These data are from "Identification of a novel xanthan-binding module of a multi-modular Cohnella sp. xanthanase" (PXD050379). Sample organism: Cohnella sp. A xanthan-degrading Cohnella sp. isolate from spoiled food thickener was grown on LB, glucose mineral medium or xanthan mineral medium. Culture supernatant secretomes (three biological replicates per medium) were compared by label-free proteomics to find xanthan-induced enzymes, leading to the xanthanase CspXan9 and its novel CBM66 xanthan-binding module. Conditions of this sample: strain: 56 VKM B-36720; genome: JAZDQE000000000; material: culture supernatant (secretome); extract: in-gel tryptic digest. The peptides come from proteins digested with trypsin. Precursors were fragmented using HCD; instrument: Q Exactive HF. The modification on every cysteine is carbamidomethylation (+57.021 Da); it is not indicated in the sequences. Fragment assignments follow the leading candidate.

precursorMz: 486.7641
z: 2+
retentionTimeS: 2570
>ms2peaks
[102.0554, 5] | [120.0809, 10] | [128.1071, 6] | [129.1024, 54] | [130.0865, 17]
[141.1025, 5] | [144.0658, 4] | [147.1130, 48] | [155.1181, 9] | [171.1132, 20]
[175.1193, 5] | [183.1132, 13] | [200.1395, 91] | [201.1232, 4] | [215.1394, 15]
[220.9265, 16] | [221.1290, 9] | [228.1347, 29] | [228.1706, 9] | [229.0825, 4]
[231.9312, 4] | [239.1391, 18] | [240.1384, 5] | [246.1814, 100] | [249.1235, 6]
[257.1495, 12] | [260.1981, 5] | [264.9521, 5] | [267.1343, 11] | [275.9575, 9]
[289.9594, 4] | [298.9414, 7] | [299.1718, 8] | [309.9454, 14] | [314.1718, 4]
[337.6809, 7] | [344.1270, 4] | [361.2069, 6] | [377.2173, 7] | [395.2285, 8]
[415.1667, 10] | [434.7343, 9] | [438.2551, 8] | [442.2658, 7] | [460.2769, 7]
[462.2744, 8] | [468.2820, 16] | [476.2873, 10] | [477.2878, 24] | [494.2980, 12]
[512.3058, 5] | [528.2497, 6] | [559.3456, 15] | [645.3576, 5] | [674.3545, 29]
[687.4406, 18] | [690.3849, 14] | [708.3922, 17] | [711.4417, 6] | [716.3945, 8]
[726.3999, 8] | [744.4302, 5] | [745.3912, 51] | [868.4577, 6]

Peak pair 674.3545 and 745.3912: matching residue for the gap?
Peak-to-peak difference 71.0367; matches alanine (A), residue mass 71.0371.

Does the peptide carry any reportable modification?
The answer is no.

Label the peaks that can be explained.
y1+ +K 147.1130, y2+ +L 260.1981, y4+ +MA 462.2744, y6+ +PD 674.3545, y6++ 337.6809, y7+ +A 745.3912, b2+ +NI 228.1347, b3+ +A 299.1718, y1-H2O+ 129.1024, y1-NH3+ 130.0865, a2+ 200.1395, internal-PDM 344.1270, internal-APDM 415.1667, internal-PDMAL 528.2497

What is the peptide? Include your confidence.
NIAPDMALK
Reliability: secure, 98%